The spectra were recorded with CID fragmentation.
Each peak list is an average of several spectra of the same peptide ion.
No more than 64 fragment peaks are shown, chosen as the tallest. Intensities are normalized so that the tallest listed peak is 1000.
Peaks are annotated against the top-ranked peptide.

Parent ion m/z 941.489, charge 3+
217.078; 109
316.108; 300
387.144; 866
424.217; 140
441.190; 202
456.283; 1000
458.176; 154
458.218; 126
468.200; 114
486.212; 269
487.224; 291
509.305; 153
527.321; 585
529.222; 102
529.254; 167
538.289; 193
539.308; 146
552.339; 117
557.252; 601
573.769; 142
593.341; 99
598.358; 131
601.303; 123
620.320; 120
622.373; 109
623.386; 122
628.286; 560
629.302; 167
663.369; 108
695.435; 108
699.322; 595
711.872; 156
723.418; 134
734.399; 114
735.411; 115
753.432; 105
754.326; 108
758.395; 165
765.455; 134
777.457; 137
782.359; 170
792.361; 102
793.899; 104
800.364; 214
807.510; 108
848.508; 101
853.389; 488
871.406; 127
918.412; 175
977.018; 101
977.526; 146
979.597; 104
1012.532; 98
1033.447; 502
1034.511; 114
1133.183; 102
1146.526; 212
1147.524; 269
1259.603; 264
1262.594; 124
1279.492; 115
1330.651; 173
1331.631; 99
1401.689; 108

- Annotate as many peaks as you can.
  456.283,y4
527.321,y5 +A
598.358,y6 +A
758.395,y7 +C(+57.02)
918.412,y8 +C(+57.02)
1033.447,y9 +D
1146.526,y10 +I
573.769,y10(2+)
1259.603,y11 +L
1330.651,y12 +A
1401.689,y13 +A
316.108,b3 +DEA
387.144,b4 +A
486.212,b5 +V
557.252,b6 +A
628.286,b7 +A
699.322,b8 +A
800.364,b9 +T
871.406,b10 +A
468.200,b5-18
782.359,b9-18
853.389,b10-18
217.078,a2
458.218,a5
529.254,a6
1147.524,y10 M+1

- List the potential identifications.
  {"DEAAVAAATAPVAVALAALIDC(+57.02)C(+57.02)AAPLAR": 0.99}

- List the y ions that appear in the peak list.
  y4, y5, y6, y7, y8, y9, y10, y11, y12 and y13.

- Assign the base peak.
  m/z 456.283 is labelled y4, which refers to the last 4 residues (PLAR), charge 1+.

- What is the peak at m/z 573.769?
  m/z 573.769 represents y10(2+), namely the last 10 residues (IDCCAAPLAR), charge 2+.